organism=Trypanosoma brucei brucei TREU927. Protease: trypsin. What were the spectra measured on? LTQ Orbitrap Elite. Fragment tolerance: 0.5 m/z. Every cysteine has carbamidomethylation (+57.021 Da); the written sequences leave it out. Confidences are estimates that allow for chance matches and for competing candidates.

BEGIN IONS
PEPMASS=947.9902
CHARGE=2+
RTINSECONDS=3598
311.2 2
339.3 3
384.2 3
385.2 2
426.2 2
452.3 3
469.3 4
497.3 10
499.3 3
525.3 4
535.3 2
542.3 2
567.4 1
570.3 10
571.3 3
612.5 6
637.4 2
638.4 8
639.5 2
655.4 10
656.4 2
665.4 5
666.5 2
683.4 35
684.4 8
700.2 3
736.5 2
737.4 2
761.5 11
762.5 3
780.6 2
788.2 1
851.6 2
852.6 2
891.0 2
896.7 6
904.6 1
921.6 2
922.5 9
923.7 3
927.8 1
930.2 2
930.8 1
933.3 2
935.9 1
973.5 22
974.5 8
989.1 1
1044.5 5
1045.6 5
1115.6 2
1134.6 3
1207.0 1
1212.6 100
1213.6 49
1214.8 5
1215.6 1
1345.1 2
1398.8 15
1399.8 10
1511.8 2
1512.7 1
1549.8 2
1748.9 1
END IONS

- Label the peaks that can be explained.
  y5 = 535.3; y7 = 761.5; y9 = 973.5; y10 = 1044.5; y11 = 1115.6; y12 = 1212.6; y13 = 1398.8; y14 = 1511.8; b5 = 384.2; b6 = 497.3; b7 = 683.4; b8 = 780.6; b9 = 851.6; b10 = 922.5; b12 = 1134.6; b18 = 1748.9; b7-H2O = 665.4; a6 = 469.3; a7 = 655.4; b7-H2O 13C = 666.5; b7 13C = 684.4; b9 13C = 852.6; b10 13C = 923.7; y9 13C = 974.5; y12 13C = 1213.6; y13 13C = 1399.8; y14 13C = 1512.7

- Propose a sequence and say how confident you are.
  #1 LAAGALWPAAPDPEGMISK | very strong